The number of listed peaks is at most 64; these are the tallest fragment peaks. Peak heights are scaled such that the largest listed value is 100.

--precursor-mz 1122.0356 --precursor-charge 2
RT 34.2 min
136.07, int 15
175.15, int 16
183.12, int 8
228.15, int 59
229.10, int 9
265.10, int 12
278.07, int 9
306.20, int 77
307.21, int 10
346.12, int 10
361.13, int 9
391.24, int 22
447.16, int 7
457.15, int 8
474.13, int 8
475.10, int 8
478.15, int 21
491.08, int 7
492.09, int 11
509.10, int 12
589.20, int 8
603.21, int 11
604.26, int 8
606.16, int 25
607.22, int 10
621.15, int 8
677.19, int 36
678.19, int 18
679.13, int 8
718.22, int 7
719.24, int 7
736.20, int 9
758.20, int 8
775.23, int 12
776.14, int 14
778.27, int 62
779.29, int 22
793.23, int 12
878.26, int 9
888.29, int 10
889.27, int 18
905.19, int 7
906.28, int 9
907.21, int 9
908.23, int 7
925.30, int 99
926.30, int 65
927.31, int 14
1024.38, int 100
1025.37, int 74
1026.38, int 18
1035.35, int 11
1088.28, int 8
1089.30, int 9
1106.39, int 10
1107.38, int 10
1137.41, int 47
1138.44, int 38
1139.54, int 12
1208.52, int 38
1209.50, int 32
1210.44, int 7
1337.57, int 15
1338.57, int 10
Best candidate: LNYTEDGLEAIVFTAQGDMR (99%)
Molecular formula: C97H151N25O34S
Theoretical neutral mass: 2242.0576 Da
Mass error: -0.4 ppm
Explained intensity: 83%
Bonds covered: 17 of 19
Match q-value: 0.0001
Protein match: Replication factor C subunit 2 (RfC4, P53034)
Protein's organism: Drosophila melanogaster
Order not shown by the fragments: L1-N2, G17-D18
Peak assignments: 1024.38 (y9); 925.30 (y8); 306.20 (y2); 1025.37 (y9 13C); 926.30 (y8 13C); 778.27 (y7); 228.15 (b2); 1137.41 (y10); 1208.52 (y11); 1138.44 (y10 13C); 677.19 (y6); 1209.50 (y11 13C); 606.16 (y5); 779.29 (y7 13C); 391.24 (b3); 478.15 (y4); 678.19 (y6 13C); 889.27 (b8-NH3); 175.15 (y1); 1337.57 (y12); 136.07 (Imm-Y); 776.14 (b7-NH3); 775.23 (b7-H2O); 793.23 (b7); 603.21 (b5-H2O); 1035.35 (b9); 492.09 (b4); 1338.57 (y12 13C); 1106.39 (b10); 888.29 (b8-H2O); 607.22 (y5 13C); 736.20 (b6); 878.26 (a8); 906.28 (b8); 1089.30 (b10-NH3); 475.10 (b4-NH3); 589.20 (y5-NH3); 621.15 (b5); 474.13 (b4-H2O); 719.24 (b6-NH3); 718.22 (b6-H2O)

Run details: Organisms in this study: Drosophila melanogaster and Homo sapiens. Proteolysis was carried out with trypsin. The spectra were recorded on Orbitrap Fusion. Low-resolution MS/MS; allow 0.5 m/z on fragment masses.